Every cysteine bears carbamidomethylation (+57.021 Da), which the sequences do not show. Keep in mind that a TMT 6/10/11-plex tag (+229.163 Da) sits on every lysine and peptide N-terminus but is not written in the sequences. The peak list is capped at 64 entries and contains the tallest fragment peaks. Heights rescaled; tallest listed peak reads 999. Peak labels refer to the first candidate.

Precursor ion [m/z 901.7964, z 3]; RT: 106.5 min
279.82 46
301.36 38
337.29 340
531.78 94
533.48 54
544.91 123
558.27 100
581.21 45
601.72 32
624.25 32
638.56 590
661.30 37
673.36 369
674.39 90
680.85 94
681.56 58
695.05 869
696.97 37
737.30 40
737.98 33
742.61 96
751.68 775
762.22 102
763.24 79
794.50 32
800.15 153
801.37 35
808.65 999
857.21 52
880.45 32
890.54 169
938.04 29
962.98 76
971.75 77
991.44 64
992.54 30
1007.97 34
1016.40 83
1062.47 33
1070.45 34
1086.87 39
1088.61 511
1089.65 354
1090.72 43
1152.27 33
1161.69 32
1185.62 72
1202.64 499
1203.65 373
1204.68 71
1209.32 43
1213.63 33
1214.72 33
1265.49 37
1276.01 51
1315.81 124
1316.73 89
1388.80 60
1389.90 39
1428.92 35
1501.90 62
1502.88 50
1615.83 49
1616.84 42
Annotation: {"533.48": "y4", "661.30": "y5 +Q", "762.22": "y6 +T", "890.54": "y7 +Q", "991.44": "y8 +T", "1088.61": "y9 +P", "544.91": "y9++", "1202.64": "y10 +N", "1315.81": "y11 +I", "1428.92": "y12 +L", "1016.40": "y17++", "558.27": "b3 +GRD", "279.82": "b3++", "673.36": "b4 +D", "337.29": "b4++", "1062.47": "b7 +PYE", "531.78": "b7++", "1161.69": "b8 +V", "638.56": "b9++ +N", "1388.80": "b10 +L", "695.05": "b10++", "1501.90": "b11 +I", "751.68": "b11++", "1615.83": "b12 +N", "808.65": "b12++", "857.21": "b13++ +P", "971.75": "b15++ +TQ", "1265.49": "b20++", "1185.62": "y10-NH3", "742.61": "b11-H2O++", "674.39": "b4 isotope", "992.54": "y8 isotope", "1089.65": "y9 isotope", "1203.65": "y10 isotope", "1316.73": "y11 isotope", "1389.90": "b10 isotope", "1502.88": "b11 isotope", "1616.84": "b12 isotope"}
Candidate: GRDDPYEVNLINPTQTQMNLR (0.99)
Modified residues: only the fixed ones; Molecular formula: C112[13C]4H188N33[15N]O38S; Theoretical neutral mass: 2702.3649 Da; Intensity explained: 86%; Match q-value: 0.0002; Protein's organism: Paratrimastix pyriformis; Residues the ladder does not order: G1-D3, P5-E7, M18-L20

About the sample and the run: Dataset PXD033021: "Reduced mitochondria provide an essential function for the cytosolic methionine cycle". Species of origin: Paratrimastix pyriformis. The sample: material: cells; tmt channels: differential centrifugation subcellular fractions (LOPIT). The peptides come from proteins digested with trypsin. Acquisition: CID on Orbitrap Fusion. Fragment m/z values are accurate only to about 0.5.